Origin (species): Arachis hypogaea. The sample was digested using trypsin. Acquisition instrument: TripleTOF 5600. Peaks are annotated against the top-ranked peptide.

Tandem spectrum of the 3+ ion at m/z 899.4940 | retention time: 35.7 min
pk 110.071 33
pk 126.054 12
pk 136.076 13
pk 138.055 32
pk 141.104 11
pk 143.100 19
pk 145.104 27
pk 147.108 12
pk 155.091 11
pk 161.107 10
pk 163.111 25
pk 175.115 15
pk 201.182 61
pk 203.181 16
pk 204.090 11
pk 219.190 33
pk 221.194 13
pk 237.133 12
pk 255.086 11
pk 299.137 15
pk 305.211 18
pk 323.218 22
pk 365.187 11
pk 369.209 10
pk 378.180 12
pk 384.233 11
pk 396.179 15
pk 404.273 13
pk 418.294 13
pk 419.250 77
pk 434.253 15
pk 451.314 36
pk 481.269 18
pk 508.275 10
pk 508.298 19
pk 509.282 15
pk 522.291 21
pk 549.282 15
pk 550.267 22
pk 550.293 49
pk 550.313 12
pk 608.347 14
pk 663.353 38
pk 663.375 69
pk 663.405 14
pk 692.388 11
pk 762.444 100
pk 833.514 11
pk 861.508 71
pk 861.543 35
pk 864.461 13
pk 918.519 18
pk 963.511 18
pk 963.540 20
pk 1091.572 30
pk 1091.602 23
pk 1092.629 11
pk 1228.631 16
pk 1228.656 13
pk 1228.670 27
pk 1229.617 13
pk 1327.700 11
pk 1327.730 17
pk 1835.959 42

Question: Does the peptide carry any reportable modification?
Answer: Yes, report an iTRAQ 8-plex tag on the N-terminus.

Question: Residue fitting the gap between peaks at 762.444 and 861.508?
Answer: It works out to 99.064, which fits valine (V) (residue mass 99.068).

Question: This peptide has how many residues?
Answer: 22 residues in total.

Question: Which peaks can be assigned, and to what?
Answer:
- 175.115: y1 +R
- 864.461: y7
- 963.511: y8 +V
- 1091.572: y9 +Q
- 1228.631: y10 +H
- 1327.700: y11 +V
- 1835.959: y17
- 419.250: b1 +[+304.2054]-N
- 550.293: b2 +M
- 663.375: b3 +L
- 762.444: b4 +V
- 861.508: b5 +V
- 522.291: a2
- 833.514: a5
- 110.071: H immonium
- 136.076: Y immonium
- 305.211: whole tag

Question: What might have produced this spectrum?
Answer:
1. [+304.2054]-NMLVVPPGSGIVHQVNLEYLGR - 99%